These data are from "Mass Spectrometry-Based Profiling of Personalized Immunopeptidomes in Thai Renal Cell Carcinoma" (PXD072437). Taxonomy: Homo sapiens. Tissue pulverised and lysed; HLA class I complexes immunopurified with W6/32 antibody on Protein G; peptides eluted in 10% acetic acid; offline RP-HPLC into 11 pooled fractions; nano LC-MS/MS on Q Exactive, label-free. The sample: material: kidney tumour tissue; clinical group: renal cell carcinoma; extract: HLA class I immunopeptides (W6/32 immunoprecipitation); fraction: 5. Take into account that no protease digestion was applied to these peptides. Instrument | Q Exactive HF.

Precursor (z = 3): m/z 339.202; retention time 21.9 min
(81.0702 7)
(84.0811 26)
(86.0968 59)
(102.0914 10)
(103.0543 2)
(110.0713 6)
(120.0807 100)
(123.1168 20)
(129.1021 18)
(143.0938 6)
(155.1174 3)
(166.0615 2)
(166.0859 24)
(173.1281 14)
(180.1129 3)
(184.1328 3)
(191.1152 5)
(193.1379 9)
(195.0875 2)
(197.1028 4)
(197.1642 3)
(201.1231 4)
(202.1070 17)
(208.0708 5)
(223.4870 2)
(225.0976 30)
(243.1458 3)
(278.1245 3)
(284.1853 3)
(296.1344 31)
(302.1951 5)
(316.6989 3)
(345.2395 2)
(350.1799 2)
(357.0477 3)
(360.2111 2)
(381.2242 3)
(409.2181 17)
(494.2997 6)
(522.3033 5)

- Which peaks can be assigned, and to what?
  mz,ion
166.0859,y1 +F
494.2997,y4 +KSL
225.0976,b2 +SH
296.1344,b3 +A
409.2181,b4 +L
522.3033,b5 +I
278.1245,b3-H2O
316.6989,b6-H2O²⁺
360.2111,b7-H2O²⁺
197.1028,a2
381.2242,a4
173.1281,int. SL-CO
201.1231,int. SL
84.0811,imm(K-NH3)
86.0968,imm(L/I)
110.0713,imm(H)
120.0807,imm(F)

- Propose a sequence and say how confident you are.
  SHALIKSLF (0.99)

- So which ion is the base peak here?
  m/z: 120.0807 | Ion: imm(F) | Description: the immonium ion of phenylalanine